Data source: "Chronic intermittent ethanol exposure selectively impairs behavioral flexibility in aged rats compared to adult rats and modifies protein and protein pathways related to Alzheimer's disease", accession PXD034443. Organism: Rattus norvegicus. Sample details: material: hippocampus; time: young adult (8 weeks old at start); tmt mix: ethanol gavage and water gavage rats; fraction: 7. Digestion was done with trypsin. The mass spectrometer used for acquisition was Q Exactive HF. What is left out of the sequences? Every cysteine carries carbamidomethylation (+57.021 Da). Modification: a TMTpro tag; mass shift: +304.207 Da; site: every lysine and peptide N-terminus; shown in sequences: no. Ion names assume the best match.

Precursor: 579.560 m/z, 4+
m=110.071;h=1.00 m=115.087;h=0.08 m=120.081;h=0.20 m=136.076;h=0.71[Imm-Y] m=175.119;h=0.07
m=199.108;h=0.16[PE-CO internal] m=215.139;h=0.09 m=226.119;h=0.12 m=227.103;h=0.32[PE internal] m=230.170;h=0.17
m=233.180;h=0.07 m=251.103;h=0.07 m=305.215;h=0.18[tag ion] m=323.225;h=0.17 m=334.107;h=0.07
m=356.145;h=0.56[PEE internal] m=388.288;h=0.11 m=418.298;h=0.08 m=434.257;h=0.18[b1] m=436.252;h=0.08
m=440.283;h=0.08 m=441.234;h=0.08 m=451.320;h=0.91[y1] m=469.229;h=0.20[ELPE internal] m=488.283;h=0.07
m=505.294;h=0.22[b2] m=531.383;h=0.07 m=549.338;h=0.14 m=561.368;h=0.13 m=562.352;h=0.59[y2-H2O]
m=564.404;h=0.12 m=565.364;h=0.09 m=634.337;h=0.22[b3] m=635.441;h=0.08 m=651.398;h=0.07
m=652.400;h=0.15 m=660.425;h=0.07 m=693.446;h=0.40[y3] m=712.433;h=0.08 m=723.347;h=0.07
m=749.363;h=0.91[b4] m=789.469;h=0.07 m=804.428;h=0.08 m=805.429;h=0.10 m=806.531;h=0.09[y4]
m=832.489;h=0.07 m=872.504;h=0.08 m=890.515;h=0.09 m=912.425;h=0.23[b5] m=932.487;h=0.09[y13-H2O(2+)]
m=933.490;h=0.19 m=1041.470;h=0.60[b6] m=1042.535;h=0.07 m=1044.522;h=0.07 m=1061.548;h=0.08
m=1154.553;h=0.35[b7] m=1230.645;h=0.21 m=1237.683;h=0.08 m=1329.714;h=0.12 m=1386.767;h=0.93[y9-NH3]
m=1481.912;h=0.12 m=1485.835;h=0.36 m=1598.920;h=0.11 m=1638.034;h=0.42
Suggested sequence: EAEDYELPEEILEK
Confidence: very high, 99%
Modifications: only the fixed ones
Molecular formula: C91[13C]14H165N17[15N]4O36
Monoisotopic mass: 2314.2077 Da
Intensity explained: 57%
Source protein: Disks large-associated protein 3 (Dlgap3, P97838)
Protein positions: 817-830
Organism: Rattus norvegicus
Stretches of unproven order: P8-E10, L12-E13